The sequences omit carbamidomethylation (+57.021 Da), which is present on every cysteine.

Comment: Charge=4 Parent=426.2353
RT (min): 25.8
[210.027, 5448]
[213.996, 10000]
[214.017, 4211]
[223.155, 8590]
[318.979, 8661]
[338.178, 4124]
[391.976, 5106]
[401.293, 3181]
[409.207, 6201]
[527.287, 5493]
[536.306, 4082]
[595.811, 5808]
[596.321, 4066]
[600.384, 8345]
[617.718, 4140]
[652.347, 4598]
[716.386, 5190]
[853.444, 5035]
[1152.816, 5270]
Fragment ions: y7++ (527.29), y8++ (595.81), y9++ (652.35), y5+ (716.39), y6+ (853.44)
Top candidate: TPTVIHK(lac)HYQIHR
Certainty: low, 40%
Precursor neutral mass: 1700.912 Da

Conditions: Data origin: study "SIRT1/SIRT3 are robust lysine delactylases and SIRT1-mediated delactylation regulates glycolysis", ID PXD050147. Organism: Homo sapiens. Sample details: strain: HepG2; material: cells; health: hepatoblastoma; genotype: wild type; extract: lysine lactylation peptide enrichment (pan anti-Kla). Enzyme used for proteolysis: trypsin. Setup: Q Exactive HF, HCD.